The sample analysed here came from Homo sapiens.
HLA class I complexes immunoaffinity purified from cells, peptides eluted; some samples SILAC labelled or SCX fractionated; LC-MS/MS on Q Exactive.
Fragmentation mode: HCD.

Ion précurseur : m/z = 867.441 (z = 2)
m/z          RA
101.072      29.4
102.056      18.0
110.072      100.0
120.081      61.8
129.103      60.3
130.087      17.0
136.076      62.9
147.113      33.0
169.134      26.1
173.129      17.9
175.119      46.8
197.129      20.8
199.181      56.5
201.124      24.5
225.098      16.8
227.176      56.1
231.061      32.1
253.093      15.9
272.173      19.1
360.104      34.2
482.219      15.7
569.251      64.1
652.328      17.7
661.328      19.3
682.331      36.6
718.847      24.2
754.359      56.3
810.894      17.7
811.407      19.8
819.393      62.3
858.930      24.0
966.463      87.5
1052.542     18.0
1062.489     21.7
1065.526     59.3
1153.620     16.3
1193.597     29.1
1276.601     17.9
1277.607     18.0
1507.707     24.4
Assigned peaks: 101.072 [immonium Q], 110.072 [immonium H], 120.081 [immonium F], 173.129 [int(IS-CO)], 175.119 [y1], 199.181 [a2], 201.124 [int(IS)], 227.176 [b2], 482.219 [y3], 569.251 [y4], 652.328 [b6-NH3], 661.328 [y10²⁺], 682.331 [y5], 718.847 [y11²⁺], 754.359 [y12²⁺], 810.894 [y13²⁺], 819.393 [y6], 858.930 [p-NH3²⁺], 966.463 [y7], 1052.542 [b9], 1065.526 [y8], 1193.597 [y9], 1507.707 [y12]
Candidate peptides:
1) LLAN(+0.98)QQVFHISC(+57.02)FR | 95%
Matched intensity: 68% | Backbone bonds with an ion: 12 of 13 | Protein's organism: Homo sapiens | Measured neutral mass: 1732.867 Da